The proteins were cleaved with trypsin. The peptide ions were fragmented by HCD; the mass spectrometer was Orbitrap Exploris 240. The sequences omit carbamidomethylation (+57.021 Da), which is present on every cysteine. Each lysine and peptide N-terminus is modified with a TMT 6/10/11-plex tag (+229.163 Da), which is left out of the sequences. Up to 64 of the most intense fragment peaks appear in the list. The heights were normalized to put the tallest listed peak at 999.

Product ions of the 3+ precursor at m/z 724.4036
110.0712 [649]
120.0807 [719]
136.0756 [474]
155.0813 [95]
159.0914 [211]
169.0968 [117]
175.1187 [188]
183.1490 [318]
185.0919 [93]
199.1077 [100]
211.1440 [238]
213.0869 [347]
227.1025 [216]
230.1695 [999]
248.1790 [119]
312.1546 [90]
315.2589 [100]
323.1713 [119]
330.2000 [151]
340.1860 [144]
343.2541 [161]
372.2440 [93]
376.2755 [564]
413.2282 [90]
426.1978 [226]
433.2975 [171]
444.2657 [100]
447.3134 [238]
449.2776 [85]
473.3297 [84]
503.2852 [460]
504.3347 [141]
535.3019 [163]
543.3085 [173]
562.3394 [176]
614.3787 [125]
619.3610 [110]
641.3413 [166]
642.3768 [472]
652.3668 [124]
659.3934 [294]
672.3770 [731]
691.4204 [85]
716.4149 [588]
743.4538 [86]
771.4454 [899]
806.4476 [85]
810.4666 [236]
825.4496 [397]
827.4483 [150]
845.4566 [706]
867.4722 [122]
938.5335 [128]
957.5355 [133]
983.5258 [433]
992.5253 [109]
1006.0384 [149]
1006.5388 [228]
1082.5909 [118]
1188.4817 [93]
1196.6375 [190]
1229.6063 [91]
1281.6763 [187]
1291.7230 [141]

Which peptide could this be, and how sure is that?
AAMPPQIIQFPEDQK
Chance of being right: 0.98

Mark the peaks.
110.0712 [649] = unknown
120.0807 [719] = immonium F
136.0756 [474] = unknown
155.0813 [95] = unknown
159.0914 [211] = unknown
169.0968 [117] = unknown
175.1187 [188] = unknown
183.1490 [318] = unknown
185.0919 [93] = unknown
199.1077 [100] = unknown
211.1440 [238] = unknown
213.0869 [347] = unknown
227.1025 [216] = unknown
230.1695 [999] = cleaved tag
248.1790 [119] = unknown
312.1546 [90] = unknown
315.2589 [100] = unknown
323.1713 [119] = int(PPQ)
330.2000 [151] = unknown
340.1860 [144] = unknown
343.2541 [161] = unknown
372.2440 [93] = b2
376.2755 [564] = y1
413.2282 [90] = unknown
426.1978 [226] = unknown
433.2975 [171] = unknown
444.2657 [100] = unknown
447.3134 [238] = unknown
449.2776 [85] = unknown
473.3297 [84] = unknown
503.2852 [460] = b3
504.3347 [141] = y2
535.3019 [163] = unknown
543.3085 [173] = unknown
562.3394 [176] = unknown
614.3787 [125] = unknown
619.3610 [110] = y3
641.3413 [166] = unknown
642.3768 [472] = unknown
652.3668 [124] = unknown
659.3934 [294] = unknown
672.3770 [731] = unknown
691.4204 [85] = unknown
716.4149 [588] = unknown
743.4538 [86] = unknown
771.4454 [899] = unknown
806.4476 [85] = unknown
810.4666 [236] = unknown
825.4496 [397] = b6
827.4483 [150] = y5-H2O
845.4566 [706] = y5
867.4722 [122] = unknown
938.5335 [128] = b7
957.5355 [133] = unknown
983.5258 [433] = unknown
992.5253 [109] = y6
1006.0384 [149] = unknown
1006.5388 [228] = unknown
1082.5909 [118] = unknown
1188.4817 [93] = unknown
1196.6375 [190] = unknown
1229.6063 [91] = unknown
1281.6763 [187] = unknown
1291.7230 [141] = unknown